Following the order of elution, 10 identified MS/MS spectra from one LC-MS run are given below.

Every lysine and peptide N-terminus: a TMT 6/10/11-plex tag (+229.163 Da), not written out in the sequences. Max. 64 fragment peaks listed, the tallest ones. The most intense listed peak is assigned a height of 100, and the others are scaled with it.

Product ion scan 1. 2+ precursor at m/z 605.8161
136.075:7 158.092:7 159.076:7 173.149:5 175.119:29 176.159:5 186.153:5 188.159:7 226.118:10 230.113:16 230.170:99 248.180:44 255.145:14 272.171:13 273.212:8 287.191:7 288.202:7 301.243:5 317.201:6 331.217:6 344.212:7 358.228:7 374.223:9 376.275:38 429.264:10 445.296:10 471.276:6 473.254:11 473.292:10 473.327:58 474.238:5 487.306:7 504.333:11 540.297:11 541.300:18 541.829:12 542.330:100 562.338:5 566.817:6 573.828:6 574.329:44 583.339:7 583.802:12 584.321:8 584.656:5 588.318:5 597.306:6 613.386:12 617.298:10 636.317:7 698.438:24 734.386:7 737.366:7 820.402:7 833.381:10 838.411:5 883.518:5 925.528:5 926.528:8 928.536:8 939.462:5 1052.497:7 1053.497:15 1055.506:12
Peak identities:
136.075  Y immonium
158.092  y1-NH3
175.119  y1
230.170  tag ion
255.145  y2-NH3
272.171  y2
344.212  b1
473.254  b2
597.306  p-NH3++
636.317  b3
737.366  b4
820.402  b5-H2O
838.411  b5
939.462  b6
Likeliest peptide: NEYTTTPR
How sure: fairly confident

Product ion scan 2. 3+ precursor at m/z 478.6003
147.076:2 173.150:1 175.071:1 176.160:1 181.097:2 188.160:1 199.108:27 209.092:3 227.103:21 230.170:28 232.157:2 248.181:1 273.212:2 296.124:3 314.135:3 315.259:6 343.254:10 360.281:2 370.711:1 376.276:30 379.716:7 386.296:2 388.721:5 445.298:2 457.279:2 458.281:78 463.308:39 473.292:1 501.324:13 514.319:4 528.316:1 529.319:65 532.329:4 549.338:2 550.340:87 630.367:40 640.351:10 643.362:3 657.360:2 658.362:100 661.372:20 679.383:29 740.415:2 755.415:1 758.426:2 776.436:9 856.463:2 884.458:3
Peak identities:
147.076  int. SS-CO
175.071  int. SS
199.108  int. EP-CO
209.092  int. EP-H2O
227.103  int. EP
230.170  tag ion
232.157  y2++
296.124  int. PES-H2O
314.135  int. PES
315.259  a1
343.254  b1
376.276  y1
379.716  y5-H2O++
388.721  y5++
445.298  y2-H2O
458.281  b2
463.308  y2
501.324  a3
529.319  b3
532.329  y3-H2O
550.340  y3
630.367  a4
640.351  b4-H2O
658.362  b4
661.372  y4-H2O
679.383  y4
755.415  b5
758.426  y5-H2O
776.436  y5
856.463  a6
884.458  b6
Likeliest peptide: LDAEPESSK
How sure: confident

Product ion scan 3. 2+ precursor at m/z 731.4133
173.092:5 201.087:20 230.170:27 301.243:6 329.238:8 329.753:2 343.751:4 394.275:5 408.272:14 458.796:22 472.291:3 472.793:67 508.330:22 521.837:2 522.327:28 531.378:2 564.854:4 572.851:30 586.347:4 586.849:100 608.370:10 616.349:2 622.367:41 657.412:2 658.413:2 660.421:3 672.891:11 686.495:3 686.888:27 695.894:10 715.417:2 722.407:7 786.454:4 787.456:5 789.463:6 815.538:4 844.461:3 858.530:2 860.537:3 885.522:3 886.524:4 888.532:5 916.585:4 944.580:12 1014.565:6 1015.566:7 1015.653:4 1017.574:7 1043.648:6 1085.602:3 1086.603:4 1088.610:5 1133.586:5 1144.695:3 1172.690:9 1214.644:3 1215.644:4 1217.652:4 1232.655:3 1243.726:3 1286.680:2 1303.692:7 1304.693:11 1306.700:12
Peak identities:
201.087  y2-H2O
230.170  tag ion
301.243  a1
329.238  b1
472.793  b4++
522.327  b5++
586.849  b6++
616.349  int. KEE
622.367  b7++
686.495  b2
686.888  b8++
715.417  int. KEEV
722.407  p-H2O++
815.538  b3
916.585  a4
944.580  b4
1015.653  a5
1043.648  b5
1133.586  y8
1144.695  a6
1172.690  b6
1243.726  b7
Likeliest peptide: VKEEVEAEA
How sure: confident

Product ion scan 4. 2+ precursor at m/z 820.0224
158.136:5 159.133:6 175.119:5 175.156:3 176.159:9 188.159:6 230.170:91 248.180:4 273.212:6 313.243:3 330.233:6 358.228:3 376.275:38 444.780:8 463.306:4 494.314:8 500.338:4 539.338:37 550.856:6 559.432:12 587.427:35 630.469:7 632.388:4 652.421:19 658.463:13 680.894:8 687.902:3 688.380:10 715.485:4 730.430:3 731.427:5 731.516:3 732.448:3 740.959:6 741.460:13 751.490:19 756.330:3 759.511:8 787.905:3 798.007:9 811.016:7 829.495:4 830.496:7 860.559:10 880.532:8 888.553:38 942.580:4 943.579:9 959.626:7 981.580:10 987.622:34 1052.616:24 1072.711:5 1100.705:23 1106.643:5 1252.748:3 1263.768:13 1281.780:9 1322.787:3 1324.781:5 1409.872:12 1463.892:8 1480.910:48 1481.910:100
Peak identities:
230.170  tag ion
376.275  y1
444.780  b4++
494.314  b5++
539.338  y2
550.856  b6++
559.432  a1
587.427  b1
630.469  a2
632.388  b7++
652.421  y3
658.463  b2
731.516  a3
751.490  y4
759.511  b3
811.016  p-H2O++
860.559  a4
880.532  y5
888.553  b4
959.626  a5
981.580  y6
987.622  b5
1052.616  y7
1072.711  a6
1100.705  b6
1263.768  b7
Likeliest peptide: KATEVIYK
How sure: confident

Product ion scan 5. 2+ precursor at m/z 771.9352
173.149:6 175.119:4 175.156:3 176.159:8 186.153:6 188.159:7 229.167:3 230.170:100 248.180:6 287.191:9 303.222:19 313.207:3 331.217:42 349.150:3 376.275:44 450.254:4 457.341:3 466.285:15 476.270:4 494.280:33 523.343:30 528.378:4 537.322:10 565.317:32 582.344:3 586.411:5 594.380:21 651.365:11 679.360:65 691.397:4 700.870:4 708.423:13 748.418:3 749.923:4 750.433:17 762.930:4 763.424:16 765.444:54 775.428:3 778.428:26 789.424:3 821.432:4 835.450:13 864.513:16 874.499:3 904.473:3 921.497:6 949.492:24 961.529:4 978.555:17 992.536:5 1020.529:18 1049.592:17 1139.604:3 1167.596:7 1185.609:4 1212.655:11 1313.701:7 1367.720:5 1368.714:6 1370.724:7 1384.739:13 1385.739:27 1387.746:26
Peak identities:
230.170  tag ion
303.222  a1
331.217  b1
349.150  int. YAN
376.275  y1
466.285  a2
476.270  b2-H2O
494.280  b2
523.343  y2
537.322  a3
565.317  b3
594.380  y3
651.365  a4
679.360  b4
691.397  y4-NH3
708.423  y4
748.418  y5-NH3
750.433  a5
762.930  p-H2O++
763.424  p-NH3++
765.444  y5
778.428  b5
835.450  b6
864.513  y6
921.497  a7
949.492  b7
961.529  y7-NH3
978.555  y7
992.536  a8
1020.529  b8
1049.592  y8
1139.604  a9
1167.596  b9
1212.655  y9
Likeliest peptide: TYANVGNAFK
How sure: confident

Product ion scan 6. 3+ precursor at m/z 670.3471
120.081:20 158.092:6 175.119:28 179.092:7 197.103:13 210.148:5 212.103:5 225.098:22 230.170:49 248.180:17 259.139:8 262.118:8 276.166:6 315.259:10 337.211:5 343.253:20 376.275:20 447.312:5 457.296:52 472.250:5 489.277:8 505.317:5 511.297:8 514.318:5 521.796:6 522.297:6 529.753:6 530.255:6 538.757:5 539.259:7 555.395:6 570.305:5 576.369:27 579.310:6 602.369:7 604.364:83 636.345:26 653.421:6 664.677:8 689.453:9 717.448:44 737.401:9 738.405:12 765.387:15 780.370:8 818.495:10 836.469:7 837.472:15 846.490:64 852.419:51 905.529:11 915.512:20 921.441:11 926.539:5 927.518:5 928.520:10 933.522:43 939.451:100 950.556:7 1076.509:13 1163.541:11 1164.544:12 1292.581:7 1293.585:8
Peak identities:
120.081  F immonium
158.092  y1-NH3
175.119  y1
197.103  int. SH-CO
225.098  int. SH
230.170  tag ion
259.139  y2-NH3
262.118  int. NF
276.166  y2
315.259  a1
343.253  b1
457.296  b2
472.250  y4-NH3
489.277  y4
529.753  y9-H2O++
530.255  y9-H2O++ iso1
538.757  y9++
570.305  b8-H2O++
576.369  a3
579.310  b8++
604.364  b3
636.345  y5
664.677  p-NH3+++
689.453  a4
717.448  b4
765.387  y6
818.495  a5
846.490  b5
852.419  y7
905.529  a6
915.512  b6-H2O
921.441  y8-H2O
933.522  b6
939.451  y8
1076.509  y9
1163.541  y10
1164.544  y10 iso1
1292.581  y11
1293.585  y11 iso1
Likeliest peptide: LNFLESHSSEFNVTR
How sure: confident

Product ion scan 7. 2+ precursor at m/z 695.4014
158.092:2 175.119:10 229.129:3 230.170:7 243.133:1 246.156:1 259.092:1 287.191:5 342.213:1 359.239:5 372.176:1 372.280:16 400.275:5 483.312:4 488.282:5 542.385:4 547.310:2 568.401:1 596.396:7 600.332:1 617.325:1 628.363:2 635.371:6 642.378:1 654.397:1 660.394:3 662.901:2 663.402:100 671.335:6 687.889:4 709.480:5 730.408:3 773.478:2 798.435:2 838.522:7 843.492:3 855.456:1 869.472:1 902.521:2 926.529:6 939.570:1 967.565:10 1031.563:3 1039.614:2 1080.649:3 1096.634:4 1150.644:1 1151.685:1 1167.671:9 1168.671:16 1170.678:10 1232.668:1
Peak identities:
158.092  y1-NH3
175.119  y1
229.129  y2-NH3
230.170  tag ion
246.156  y2
287.191  b1
342.213  y3-NH3
359.239  y3
372.176  int. LEE
372.280  a2
400.275  b2
483.312  b3-CH4SO
488.282  y4
547.310  b3
596.396  b4-CH4SO
617.325  y5
642.378  b4-H2O
660.394  b4
663.402  p-CH4SO++
709.480  b5-CH4SO
730.408  y6
773.478  b5
838.522  b6-CH4SO
843.492  y7
902.521  b6
926.529  y8-CH4SO
967.565  b7-CH4SO
1031.563  b7
1039.614  y9-CH4SO
1080.649  b8-CH4SO
1151.685  b9-CH4SO
Likeliest peptide: GIM[+15.9949]ILEELAR
How sure: confident

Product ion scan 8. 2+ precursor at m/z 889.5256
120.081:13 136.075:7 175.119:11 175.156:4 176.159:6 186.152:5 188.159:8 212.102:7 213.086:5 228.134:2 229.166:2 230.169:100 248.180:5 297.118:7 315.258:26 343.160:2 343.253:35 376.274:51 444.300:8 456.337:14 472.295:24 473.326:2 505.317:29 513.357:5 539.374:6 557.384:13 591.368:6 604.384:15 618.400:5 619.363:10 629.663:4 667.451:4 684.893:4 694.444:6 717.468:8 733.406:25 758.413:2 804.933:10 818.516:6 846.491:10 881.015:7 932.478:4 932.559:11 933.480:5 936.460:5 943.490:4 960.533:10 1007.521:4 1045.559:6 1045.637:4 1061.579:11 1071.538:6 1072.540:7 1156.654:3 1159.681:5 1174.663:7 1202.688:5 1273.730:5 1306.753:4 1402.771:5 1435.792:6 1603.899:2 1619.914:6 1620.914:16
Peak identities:
120.081  F immonium
228.134  int. NL
230.169  tag ion
315.258  a1
343.253  b1
376.274  y1
444.300  a2
472.295  b2
505.317  y2
591.368  a3
604.384  y3
619.363  b3
717.468  y4
733.406  b4
818.516  y5
846.491  b5
881.015  p-NH3++
932.559  y6
960.533  b6
1045.637  y7
1061.579  b7
1156.654  b8-H2O
1159.681  y8
1174.663  b8
1273.730  b9
1306.753  y9
1402.771  b10
1435.792  y10
Likeliest peptide: IEFNLNTLVEK
How sure: confident

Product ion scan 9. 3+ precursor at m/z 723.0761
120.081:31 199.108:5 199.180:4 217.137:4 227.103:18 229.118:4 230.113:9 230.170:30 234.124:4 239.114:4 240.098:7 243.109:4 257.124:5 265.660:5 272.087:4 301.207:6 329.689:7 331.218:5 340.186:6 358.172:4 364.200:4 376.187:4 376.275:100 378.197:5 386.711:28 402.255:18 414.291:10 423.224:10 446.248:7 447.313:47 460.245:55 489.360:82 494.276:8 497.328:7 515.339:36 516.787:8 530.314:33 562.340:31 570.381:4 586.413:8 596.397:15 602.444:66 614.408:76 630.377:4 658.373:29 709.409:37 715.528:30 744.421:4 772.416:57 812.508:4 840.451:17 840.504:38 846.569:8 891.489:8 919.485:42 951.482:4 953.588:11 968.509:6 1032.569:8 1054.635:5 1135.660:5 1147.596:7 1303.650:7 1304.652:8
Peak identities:
120.081  F immonium
229.118  int. ID
230.170  tag ion
243.109  int. QN
257.124  int. QQ
331.218  b1
376.187  int. FID
376.275  y1
402.255  b2
489.360  y2
530.314  b3
602.444  y3
630.377  a4
658.373  b4
715.528  y4
744.421  a5
772.416  b5
846.569  y5
891.489  a6
919.485  b6
1032.569  b7
1135.660  y8
1147.596  b8
1303.650  b10-H2O
1304.652  b10-H2O iso1
Likeliest peptide: TAQQNFIDSSMILLK
How sure: confident
Likely co-fragmented peptide: ALTVPELTQQM[+15.9949]FDAK (3+), giving b2 414.291, y2 447.313, b3 515.339, y3 562.340, b4 614.408, y4 709.409, b6 840.504, b7 953.588, b8 1054.635

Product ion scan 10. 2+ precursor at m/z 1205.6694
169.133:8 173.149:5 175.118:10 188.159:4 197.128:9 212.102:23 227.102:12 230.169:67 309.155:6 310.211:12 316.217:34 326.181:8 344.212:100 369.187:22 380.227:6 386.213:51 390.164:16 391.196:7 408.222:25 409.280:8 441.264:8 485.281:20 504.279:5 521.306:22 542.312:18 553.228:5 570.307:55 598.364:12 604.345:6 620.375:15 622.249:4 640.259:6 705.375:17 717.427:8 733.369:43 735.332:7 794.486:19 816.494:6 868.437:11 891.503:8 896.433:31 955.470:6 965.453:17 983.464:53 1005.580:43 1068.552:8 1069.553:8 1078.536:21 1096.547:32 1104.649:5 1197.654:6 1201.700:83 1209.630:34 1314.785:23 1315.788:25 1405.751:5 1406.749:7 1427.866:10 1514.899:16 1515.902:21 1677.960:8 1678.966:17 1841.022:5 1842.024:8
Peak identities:
169.133  int. PV-CO
175.118  y1
197.128  int. PV
212.102  int. PN
227.102  int. PE
230.169  tag ion
309.155  int. PNP
310.211  int. IPV
316.217  a1
344.212  b1
369.187  y4-NH3
386.213  y4
390.164  int. PEY
408.222  int. PVPN
409.280  int. PVIV
441.264  b2
485.281  y5
521.306  int. PNPVI
542.312  a3
553.228  int. PEYY
570.307  b3
598.364  y6
604.345  int. PVPNPV
620.375  int. PNPVIV
640.259  int. PEYYS
705.375  a4
733.369  b4
794.486  y8
868.437  a5
891.503  y9-NH3
896.433  b5
955.470  a6
965.453  b6-H2O
983.464  b6
1005.580  y10
1068.552  a7
1069.553  a7 iso1
1078.536  b7-H2O
1096.547  b7
1104.649  y11
1201.700  y12
1209.630  b8
1314.785  y13
1315.788  y13 iso1
1405.751  b10
1406.749  b10 iso1
1427.866  y14
1514.899  y15
1515.902  y15 iso1
1677.960  y16
1841.022  y17
1842.024  y17 iso1
Likeliest peptide: NPEYYSIIPVPNPVIVPGGR
How sure: confident

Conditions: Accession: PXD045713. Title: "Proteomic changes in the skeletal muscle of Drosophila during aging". The biological material was derived from Drosophila melanogaster. Sample conditions: run type: fraction series; strain: w1118; material: thorax (skeletal muscle), male; mixed conditions: age 1 week and 8 weeks; fraction: 2. The digest was prepared with trypsin. Spectra from Orbitrap Fusion, fragmentation method HCD.